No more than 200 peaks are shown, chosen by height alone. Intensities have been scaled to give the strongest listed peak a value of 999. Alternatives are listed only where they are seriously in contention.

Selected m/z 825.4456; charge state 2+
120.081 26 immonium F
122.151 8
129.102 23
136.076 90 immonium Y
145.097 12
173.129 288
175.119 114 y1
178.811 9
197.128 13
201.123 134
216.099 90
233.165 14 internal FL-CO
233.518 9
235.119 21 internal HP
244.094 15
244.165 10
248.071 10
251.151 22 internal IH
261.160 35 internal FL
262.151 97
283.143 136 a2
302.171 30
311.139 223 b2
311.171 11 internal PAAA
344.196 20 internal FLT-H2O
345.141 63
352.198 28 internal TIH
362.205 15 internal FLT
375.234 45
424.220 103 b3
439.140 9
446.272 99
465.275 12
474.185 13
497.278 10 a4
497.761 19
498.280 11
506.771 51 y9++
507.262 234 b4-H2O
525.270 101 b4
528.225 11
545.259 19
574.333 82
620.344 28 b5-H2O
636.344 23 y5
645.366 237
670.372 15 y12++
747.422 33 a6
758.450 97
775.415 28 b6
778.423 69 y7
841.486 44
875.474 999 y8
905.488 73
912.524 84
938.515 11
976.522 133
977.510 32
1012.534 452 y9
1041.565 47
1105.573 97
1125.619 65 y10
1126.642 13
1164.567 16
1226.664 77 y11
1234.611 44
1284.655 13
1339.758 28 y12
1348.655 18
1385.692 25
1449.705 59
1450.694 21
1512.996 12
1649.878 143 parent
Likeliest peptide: YFLTIHPAAAIYNR
Confidence in the match: secure, 99%
Formula: C79H116N20O19
Mass error: +2.5 ppm
Cleavages seen: 8 of 13
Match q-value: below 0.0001
Taxon: Nitrososphaera viennensis
Precursor neutral mass: 1648.877 Da
Order not shown by the fragments: Y1-F2, A10-N13

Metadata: The sample under study is from Nitrososphaera viennensis EN76. Conditions of this sample: strain: EN76; material: cells; treatment: copper limitation (TETA chelator); time: 13 days; extract: TRIzol protein extract. The protease used was trypsin. The instrument used was Q Exactive Plus. Multiply charged fragments may be listed at their singly charged m/z, since the data were charge-deconvoluted.